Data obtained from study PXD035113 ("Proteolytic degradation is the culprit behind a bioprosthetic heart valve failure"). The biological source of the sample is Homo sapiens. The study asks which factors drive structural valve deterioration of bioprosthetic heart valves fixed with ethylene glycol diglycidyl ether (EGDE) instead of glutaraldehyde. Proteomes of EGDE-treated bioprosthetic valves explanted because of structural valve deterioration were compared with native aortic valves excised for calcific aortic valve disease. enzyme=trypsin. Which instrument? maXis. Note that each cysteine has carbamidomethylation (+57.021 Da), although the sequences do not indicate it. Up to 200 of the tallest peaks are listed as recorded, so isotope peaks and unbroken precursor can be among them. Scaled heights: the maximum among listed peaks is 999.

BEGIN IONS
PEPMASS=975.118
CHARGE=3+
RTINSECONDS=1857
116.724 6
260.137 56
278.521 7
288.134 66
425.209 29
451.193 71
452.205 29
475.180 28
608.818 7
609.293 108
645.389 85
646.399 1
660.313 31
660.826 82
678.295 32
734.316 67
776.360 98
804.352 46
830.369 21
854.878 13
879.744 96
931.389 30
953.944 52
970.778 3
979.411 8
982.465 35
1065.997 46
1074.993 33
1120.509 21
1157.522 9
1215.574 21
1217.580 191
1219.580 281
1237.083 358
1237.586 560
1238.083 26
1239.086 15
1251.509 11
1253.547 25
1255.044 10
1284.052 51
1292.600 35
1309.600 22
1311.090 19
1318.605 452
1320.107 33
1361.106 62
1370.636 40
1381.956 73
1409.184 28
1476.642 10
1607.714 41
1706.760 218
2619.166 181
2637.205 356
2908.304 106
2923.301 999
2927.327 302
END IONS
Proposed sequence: TWYPEVPKCEWETPEGCEQVLTGK, probability 90%
Modifications: only the fixed ones
Formula: C130H191N31O42S2
Calculated mass: 2922.3204 Da
Matched intensity: 45%
Cleavages seen: 10 of 23
Interpreted peaks:
645.39: y6
1120.51: y10
1217.58: y11 +P
609.29: y11 2+
1318.61: y12 +T
1237.08: y21 2+
288.13: b2 +TW
451.19: b3 +Y
776.36: b6 +PEV
1476.64: b11
1706.76: b13 +ET
1253.55: b20 2+
2619.17: b21 +L
1066.00: y18-NH3 2+
1309.60: y22-H2O 2+
260.14: a2
1237.59: y21 2+ iso1
1238.08: y21 2+ iso2